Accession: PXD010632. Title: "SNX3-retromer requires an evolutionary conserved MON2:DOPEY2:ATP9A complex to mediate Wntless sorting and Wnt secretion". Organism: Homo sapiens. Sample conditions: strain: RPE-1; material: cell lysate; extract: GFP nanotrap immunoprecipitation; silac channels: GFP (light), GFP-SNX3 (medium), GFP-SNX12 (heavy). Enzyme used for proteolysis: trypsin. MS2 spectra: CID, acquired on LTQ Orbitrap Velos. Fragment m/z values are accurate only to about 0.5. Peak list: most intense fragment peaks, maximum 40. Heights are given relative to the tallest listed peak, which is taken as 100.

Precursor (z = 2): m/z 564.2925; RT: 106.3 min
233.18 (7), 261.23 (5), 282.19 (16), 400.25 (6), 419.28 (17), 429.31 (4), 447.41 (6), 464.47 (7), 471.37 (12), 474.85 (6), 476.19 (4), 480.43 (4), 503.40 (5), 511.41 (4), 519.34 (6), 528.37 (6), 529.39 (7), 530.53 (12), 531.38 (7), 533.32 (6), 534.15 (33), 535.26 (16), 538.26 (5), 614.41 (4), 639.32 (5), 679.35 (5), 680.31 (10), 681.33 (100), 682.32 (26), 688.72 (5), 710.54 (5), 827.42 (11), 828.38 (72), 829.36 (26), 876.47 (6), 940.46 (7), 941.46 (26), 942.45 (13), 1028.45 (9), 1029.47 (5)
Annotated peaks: 419.28 -> y3+ +YAR[Label:13C(6)15N(4)]; 534.15 -> y4+ +D; 681.33 -> y5+ +F; 828.38 -> y6+ +F; 941.46 -> y7+ +I; 471.37 -> y7++; 1028.45 -> y8+ +S; 282.19 -> b3-H2O+; 429.31 -> b4-H2O+; 682.32 -> y5+ 13C; 829.36 -> y6+ 13C; 942.45 -> y7+ 13C; 1029.47 -> y8+ 13C
Top hit: VSIFFDYAR[Label:13C(6)15N(4)], 99%
Modifications: a heavy SILAC label on R9
Molecular formula: C48[13C]6H76N8[15N]4O14
Mass error: +1.6 ppm
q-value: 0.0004
Taxon: Homo sapiens
Residues whose order the peaks leave open: Y7-R9